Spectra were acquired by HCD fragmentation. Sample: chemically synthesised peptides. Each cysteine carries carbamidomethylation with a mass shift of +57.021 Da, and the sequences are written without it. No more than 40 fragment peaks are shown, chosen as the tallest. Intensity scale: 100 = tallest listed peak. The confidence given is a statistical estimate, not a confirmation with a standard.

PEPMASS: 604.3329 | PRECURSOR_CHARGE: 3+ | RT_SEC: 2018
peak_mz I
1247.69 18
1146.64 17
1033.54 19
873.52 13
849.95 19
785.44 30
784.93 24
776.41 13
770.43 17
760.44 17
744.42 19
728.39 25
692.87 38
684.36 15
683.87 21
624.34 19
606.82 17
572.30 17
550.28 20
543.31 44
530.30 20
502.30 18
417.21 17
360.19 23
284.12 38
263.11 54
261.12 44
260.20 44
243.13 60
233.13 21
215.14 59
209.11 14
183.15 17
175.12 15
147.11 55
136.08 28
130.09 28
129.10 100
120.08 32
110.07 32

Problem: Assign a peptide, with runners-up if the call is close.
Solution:
#1 IEIAHTLCLSERQIK - high

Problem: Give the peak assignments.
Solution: 110.07 = immonium H; 129.10 = y1-H2O; 130.09 = y1-NH3; 147.11 = y1; 209.11 = int AH; 215.14 = a2; 243.13 = b2; 260.20 = y2; 624.34 = y10++; 683.87 = y11-H2O++; 684.36 = y11-NH3++; 692.87 = y11++; 728.39 = y12++; 760.44 = y6; 776.41 = b13++; 784.93 = y13++; 785.44 = y13++ iso1; 873.52 = y7; 1033.54 = y8; 1146.64 = y9; 1247.69 = y10

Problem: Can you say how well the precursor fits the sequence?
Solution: A theoretical m/z of 604.3330 puts the error at -0.1 ppm.

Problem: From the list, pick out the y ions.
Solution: y1, y2, y6, y7, y8, y9, y10, y11, y12 and y13.

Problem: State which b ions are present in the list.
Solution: b2 and b13.

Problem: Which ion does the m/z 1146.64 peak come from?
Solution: m/z 1146.64 represents y9, namely the last 9 residues (LCLSERQIK), charge 1+.